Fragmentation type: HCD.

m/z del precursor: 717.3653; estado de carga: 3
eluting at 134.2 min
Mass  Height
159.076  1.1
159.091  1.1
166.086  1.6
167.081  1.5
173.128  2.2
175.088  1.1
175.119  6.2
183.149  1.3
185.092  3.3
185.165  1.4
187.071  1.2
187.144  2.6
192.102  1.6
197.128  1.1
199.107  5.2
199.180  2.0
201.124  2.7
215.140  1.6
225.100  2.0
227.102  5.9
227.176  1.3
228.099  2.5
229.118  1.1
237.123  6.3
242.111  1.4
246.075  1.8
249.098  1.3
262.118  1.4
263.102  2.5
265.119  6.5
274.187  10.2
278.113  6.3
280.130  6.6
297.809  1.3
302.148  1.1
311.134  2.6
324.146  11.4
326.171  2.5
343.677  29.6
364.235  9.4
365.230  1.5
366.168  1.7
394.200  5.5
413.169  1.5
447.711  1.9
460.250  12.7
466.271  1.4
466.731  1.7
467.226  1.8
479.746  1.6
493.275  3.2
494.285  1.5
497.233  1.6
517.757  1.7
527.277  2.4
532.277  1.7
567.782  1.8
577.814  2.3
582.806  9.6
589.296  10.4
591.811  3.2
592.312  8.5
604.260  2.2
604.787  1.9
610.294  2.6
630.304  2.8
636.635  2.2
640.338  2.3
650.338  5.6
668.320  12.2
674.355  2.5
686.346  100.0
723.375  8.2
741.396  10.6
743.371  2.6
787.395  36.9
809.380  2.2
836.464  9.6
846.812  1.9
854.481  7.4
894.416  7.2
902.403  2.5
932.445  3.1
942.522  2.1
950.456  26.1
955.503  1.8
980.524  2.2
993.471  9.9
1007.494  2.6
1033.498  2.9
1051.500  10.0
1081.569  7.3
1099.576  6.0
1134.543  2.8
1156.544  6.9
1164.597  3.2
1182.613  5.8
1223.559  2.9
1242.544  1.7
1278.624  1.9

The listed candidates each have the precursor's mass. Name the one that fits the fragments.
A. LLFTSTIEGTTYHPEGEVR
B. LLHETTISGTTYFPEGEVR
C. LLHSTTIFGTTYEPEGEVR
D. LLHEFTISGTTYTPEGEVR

Chosen: D (LLHEFTISGTTYTPEGEVR).

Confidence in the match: 99%
Annotation: 159.076 is internal-GT, 173.128 is internal-IS-CO, 175.119 is y1, 187.071 is internal-EG, 187.144 is internal-TI-CO, 197.128 is internal-TI-H2O, 199.107 is internal-TP, 199.180 is a2, 201.124 is internal-IS, 215.140 is internal-TI, 227.102 is internal-PE, 227.176 is b2, 229.118 is internal-EV, 237.123 is internal-TY-CO, 265.119 is internal-TY, 274.187 is y2, 343.677 is y6^2, 364.235 is b3, 366.168 is internal-TTY, 394.200 is y7^2, 413.169 is internal-PEGE, 460.250 is y4, 466.731 is y8-H2O^2, 493.275 is b4, 567.782 is y10-H2O^2, 589.296 is y5, 591.811 is b11-H2O^2, 640.338 is b5, 686.346 is y6, 723.375 is b6-H2O, 741.396 is b6, 787.395 is y7, 836.464 is b7-H2O, 854.481 is b7, 932.445 is y8-H2O, 950.456 is y8, 980.524 is b9-H2O, 1033.498 is y9-H2O, 1051.500 is y9, 1081.569 is b10-H2O, 1099.576 is b10, 1134.543 is y10-H2O, 1182.613 is b11-H2O